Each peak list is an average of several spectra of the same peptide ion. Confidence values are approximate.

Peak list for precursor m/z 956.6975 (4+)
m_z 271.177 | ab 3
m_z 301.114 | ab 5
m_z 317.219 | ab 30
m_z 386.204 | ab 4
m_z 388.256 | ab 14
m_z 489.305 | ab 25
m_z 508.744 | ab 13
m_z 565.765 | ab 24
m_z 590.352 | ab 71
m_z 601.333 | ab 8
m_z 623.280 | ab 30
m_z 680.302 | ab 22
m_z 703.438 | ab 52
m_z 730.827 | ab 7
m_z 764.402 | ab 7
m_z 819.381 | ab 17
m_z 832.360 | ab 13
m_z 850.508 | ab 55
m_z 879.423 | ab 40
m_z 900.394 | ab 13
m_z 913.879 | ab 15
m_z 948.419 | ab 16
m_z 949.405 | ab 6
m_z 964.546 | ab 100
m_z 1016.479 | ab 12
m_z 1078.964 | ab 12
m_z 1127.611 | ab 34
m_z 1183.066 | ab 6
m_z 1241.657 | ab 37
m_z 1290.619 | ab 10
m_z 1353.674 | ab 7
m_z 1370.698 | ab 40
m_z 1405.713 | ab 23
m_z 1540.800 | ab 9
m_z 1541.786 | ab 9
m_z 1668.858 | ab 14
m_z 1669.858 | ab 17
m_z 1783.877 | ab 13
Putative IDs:
1. KGNTSLYDHNN[Deamidated]NTSDYSKN[Deamidated]GAGIENYNFITTAGLK | tentative, 60%
2. KGNTSLYDHNNN[Deamidated]TSDYSKN[Deamidated]GAGIENYNFITTAGLK | doubtful, 20%
3. KGNTSLYDHN[Deamidated]NNTSDYSKN[Deamidated]GAGIENYNFITTAGLK | doubtful, 10%
Same sequence; the site is what is uncertain.
Annotated peaks under the best match:
301.114 → internal-N[Deamidated]GAG
317.219 → y3
388.256 → y4
489.305 → y5
508.744 → b9++
565.765 → b10++
590.352 → y6
601.333 → b6
623.280 → b11++
680.302 → b12++
703.438 → y7
730.827 → b13++
764.402 → b7
850.508 → y8
879.423 → b8
964.546 → y9
1016.479 → b9
1127.611 → y10
1241.657 → y11
1353.674 → y12-NH3
1370.698 → y12
1540.800 → y14
1541.786 → y14 iso1
1668.858 → y16
1669.858 → y16 iso1
1783.877 → y17

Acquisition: Sample: Escherichia coli. Fragment ions were generated by HCD.